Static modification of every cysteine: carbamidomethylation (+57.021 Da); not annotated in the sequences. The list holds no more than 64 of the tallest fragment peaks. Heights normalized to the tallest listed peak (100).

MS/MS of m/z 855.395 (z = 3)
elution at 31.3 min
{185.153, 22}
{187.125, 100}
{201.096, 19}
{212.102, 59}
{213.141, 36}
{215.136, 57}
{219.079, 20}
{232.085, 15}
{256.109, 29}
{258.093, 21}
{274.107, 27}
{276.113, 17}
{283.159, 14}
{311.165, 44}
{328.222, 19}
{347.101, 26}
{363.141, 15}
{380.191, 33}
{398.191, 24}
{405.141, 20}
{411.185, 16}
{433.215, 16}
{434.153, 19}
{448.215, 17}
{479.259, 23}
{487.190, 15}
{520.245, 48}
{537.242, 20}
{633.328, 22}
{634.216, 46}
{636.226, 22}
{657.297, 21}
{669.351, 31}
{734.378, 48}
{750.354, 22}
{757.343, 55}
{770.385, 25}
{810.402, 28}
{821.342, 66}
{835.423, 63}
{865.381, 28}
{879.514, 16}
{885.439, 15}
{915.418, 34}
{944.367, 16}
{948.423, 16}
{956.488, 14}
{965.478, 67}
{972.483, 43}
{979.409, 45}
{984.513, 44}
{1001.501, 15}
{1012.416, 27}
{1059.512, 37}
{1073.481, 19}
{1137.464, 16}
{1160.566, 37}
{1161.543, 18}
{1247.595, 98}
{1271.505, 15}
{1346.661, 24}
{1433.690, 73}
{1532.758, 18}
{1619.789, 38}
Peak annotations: 448.215 -> y4 | 821.342 -> y7 +PM(ox)E | 979.409 -> y9 +GT | 1137.464 -> y11 +SA | 215.136 -> b2 +TL | 328.222 -> b3 +L | 885.439 -> b7 | 984.513 -> b8 +V | 757.343 -> y7-CH4SO | 915.418 -> y9-CH4SO | 1073.481 -> y11-CH4SO
Proposed peptide: TLLYQEHVPTSSASAGTPM(ox)EASDR
Certainty: very likely, 90%
Modified residues: oxidation on M19 | Molecular formula: C107H170N30O41S | Cleavages seen: 8 of 23 | Measured neutral mass: 2563.163 Da | Residues the ladder does not order: T1-L2, Y4-H7, P9-A13, S14-A15, G16-T17, P18-E20, A21-R24

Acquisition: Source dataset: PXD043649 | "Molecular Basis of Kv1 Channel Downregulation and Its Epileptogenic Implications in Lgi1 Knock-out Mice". The biological source of the sample is Mus musculus. Experimental condition: extract: anti-Kv1.2 immunoprecipitate (CHAPS-solubilised). The sample was digested using trypsin. Mass spectrometer used: Q Exactive.